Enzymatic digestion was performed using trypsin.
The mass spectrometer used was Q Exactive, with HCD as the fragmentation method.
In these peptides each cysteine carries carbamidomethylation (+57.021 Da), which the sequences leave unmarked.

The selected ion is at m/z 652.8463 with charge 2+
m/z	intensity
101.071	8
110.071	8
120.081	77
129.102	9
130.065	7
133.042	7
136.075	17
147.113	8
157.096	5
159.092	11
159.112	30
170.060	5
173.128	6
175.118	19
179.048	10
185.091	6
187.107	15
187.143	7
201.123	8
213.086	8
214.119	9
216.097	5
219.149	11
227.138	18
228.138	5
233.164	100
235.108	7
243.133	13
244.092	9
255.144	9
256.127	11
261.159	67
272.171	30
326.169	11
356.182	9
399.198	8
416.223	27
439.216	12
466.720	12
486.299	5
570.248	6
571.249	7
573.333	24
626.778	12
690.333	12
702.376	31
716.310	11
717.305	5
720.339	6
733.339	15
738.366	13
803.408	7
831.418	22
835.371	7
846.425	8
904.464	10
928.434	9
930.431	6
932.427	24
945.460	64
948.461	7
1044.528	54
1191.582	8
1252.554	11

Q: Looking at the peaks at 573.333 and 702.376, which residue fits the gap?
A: The residue matching the gap of 129.043 is glutamate (E), residue mass 129.043.

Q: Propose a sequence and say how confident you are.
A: LFVNEESTIPR - near certain

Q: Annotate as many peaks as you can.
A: 175.118 -> y1, 272.171 -> y2, 486.299 -> y4, 573.333 -> y5, 702.376 -> y6, 831.418 -> y7, 945.460 -> y8, 1044.528 -> y9, 261.159 -> b2, 255.144 -> y2-17, 928.434 -> y8-17, 233.164 -> a2, 214.119 -> int. VN, 216.097 -> int. NE-28, 244.092 -> int. NE, 120.081 -> immonium F

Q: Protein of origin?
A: Polymeric immunoglobulin receptor (PIGR, P01833), residues 344 to 354.